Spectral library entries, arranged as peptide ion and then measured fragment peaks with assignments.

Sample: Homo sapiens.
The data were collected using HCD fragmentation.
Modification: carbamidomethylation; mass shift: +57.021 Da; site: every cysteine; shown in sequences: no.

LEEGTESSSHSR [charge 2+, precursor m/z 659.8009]
(110.072 3) H immonium
(131.082 2) GT-CO internal
(141.067 5) GT-H2O internal
(152.108 7)
(159.077 3) GT internal
(169.062 7) EG-H2O internal
(169.134 1)
(170.118 4)
(175.120 16) y1+
(180.103 3)
(187.072 3) EG internal
(197.130 12)
(213.089 6) TE-H2O internal
(215.140 100) a2+
(224.104 3)
(225.099 4) SH internal
(225.123 1) b2-H2O+
(231.099 6) TE internal
(241.084 11) EE-H2O internal
(242.113 2)
(243.135 77) b2+
(252.100 6)
(256.004 1)
(259.094 7) EE internal
(262.153 29) y2+
(270.110 15) EGT-H2O internal
(274.015 2)
(284.011 10)
(288.120 3) EGT internal
(297.031 3)
(298.107 5) EEG-H2O internal
(299.162 2)
(300.118 2)
(315.042 22)
(316.114 4) EEG internal
(321.168 2)
(327.159 2)
(344.183 1) a3+
(353.149 3)
(354.166 3) b3-H2O+
(363.133 4)
(365.182 1)
(371.160 3)
(372.180 8) b3+
(381.143 31)
(382.185 2) y3-NH3+
(383.195 3)
(386.175 4) y7-H2O++
(399.154 11)
(399.212 18) y3+
(437.203 1)
(445.705 3) y8++
(450.164 1)
(453.983 3)
(465.212 4) y9-H2O++
(468.177 4)
(468.236 3) y4-H2O+
(471.991 4)
(474.217 4) y9++
(486.189 3)
(486.247 28) y4+
(494.226 3)
(496.997 8)
(510.186 8)
(511.723 3)
(512.235 5) b5-H2O+
(520.727 11)
(520.997 3)
(528.203 3)
(529.733 22) y10-H2O++
(538.737 9) y10++
(539.008 4)
(555.265 5) y5-H2O+
(556.251 3) y5-NH3+
(573.278 41) y5+
(576.241 3)
(585.246 3)
(594.253 7) y11-H2O++
(600.279 2)
(623.269 1)
(624.285 4)
(625.275 2)
(641.283 3) b6-H2O+
(641.790 3)
(642.297 12) y6-H2O+
(650.793 4) prec-H2O++
(651.290 4) prec-NH3++
(771.343 12) y7-H2O+
(779.301 2)
(789.353 59) y7+
(797.312 1)
(872.391 3) y8-H2O+
(890.402 27) y8+
(929.416 14) y9-H2O+
(947.424 76) y9+
(1040.441 4)
(1058.455 27) y10-H2O+
(1076.467 72) y10+
(1187.493 3) y11-H2O+
(1205.505 4) y11+
Est. probability: 99%

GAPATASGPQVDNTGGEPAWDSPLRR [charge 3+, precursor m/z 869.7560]
(101.071 9) a2+
(110.072 18)
(115.087 7)
(120.081 16)
(129.103 44)
(130.086 7)
(136.076 21)
(138.055 8)
(141.102 37)
(147.076 19)
(147.113 20)
(155.082 7)
(169.097 49)
(175.119 24) y1+
(183.150 7)
(199.180 7)
(200.139 6)
(201.123 7)
(204.087 10)
(211.144 8)
(213.161 5)
(222.358 10)
(222.371 47)
(226.119 42) b3+
(252.134 34) PAT-H2O internal
(253.166 51)
(258.109 9)
(269.161 5) a4+
(270.145 40) PAT internal
(270.193 60)
(297.156 16) b4+
(314.698 22) y5++
(323.171 9)
(339.203 17)
(341.182 18) APAT internal
(364.233 6)
(398.203 8) b5+
(451.228 10) b6-H2O+
(452.287 9)
(488.247 18)
(506.793 7)
(549.296 16) y9++
(596.336 7)
(613.297 6) b8+
(628.390 31) y5+
(640.322 5)
(643.357 7)
(652.877 6)
(665.660 19)
(667.377 7)
(670.856 7)
(671.687 6)
(720.339 5)
(721.403 9)
(731.395 25)
(734.360 8)
(738.426 6)
(742.341 5)
(769.873 8) y14-NH3++
(778.384 40) y14++
(782.422 6)
(787.408 7)
(795.917 36)
(821.068 59)
(827.070 43) y24+++
(835.898 11) y15++
(836.398 23)
(849.494 39)
(859.942 21)
(860.939 24)
(877.492 9)
(885.436 23) y16++
(888.409 19)
(943.417 6)
(975.488 6)
(997.988 63) y18++
(1006.527 8)
(1007.520 14)
(1017.492 6) y19-H2O++
(1026.496 88) y19++
(1070.016 100) y20++
(1090.526 17)
(1105.533 89) y21++
(1117.620 7)
(1147.070 7)
(1147.547 6) y22-NH3++
(1156.057 77) y22++
(1168.522 6)
(1191.572 32) y23++
(1219.662 9)
(1222.596 7)
(1240.103 18) y24++
(1279.647 7)
(1284.711 6)
(1285.715 39)
(1332.746 8)
(1439.690 5)
(1467.714 21)
(1470.704 7)
(1626.928 7)
Est. probability: 99%

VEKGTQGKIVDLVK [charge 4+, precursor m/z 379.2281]
(100.067 2)
(102.054 8) E immonium
(108.060 1)
(114.904 2)
(123.462 2)
(125.928 2)
(129.102 100) y1-H2O+
(130.086 28) y1-NH3+
(131.081 2)
(139.361 1)
(141.102 2)
(146.693 2)
(147.112 45) y1+
(159.073 2)
(185.165 6) IV-CO internal
(186.122 9) KG internal
(201.122 17) a2+
(202.888 2)
(213.159 2) IV internal
(222.122 3)
(223.104 2)
(228.167 2) y2-H2O+
(229.117 11) b2+
(240.133 20)
(243.737 2)
(246.180 14) y2+
(258.141 2) b5++
(297.154 5)
(328.185 11) IVD internal
(338.211 3)
(343.723 2) y6++
(347.080 2)
(356.196 2)
(359.264 18) y3+
(398.200 5)
(398.737 4)
(403.726 2)
(408.186 2)
(412.732 5)
(414.728 3) b8++
(415.229 4) KGTQ internal
(421.739 2)
(423.588 12)
(429.263 7) y12+++
(429.599 11)
(436.281 7) y8++
(440.890 2)
(441.265 2) IVDL internal
(448.272 6)
(454.738 2)
(456.266 2)
(457.274 8)
(460.273 5)
(460.599 10)
(462.766 2)
(465.181 2)
(466.274 55)
(471.270 3) b9++
(472.281 11) y13+++
(474.290 19) y4+
(491.213 2)
(491.309 5) y9-H2O++
(491.797 10) y9-NH3++
(500.310 3) y9++
(506.806 3)
(513.300 2)
(519.778 13)
(526.260 3)
(526.794 2)
(528.783 7)
(540.334 2)
(550.843 2)
(553.809 3)
(562.328 5)
(570.339 9) y11-H2O++
(570.831 3) y11-NH3++
(573.357 27) y5+
(576.322 5)
(576.815 2)
(578.321 6) b11++
(579.344 37) y11++
(580.358 4)
(585.328 5)
(643.391 3) y12++
(643.892 3) y12++ isotope
(686.441 22) y6+
(711.369 4)
(729.385 6)
(799.429 4)
(815.903 2)
(824.471 3)
(828.449 3) b8+
(871.557 6) y8+
(912.513 5)
(941.528 3) b9+
(1038.552 4)
(1151.642 4)
Est. probability: 99%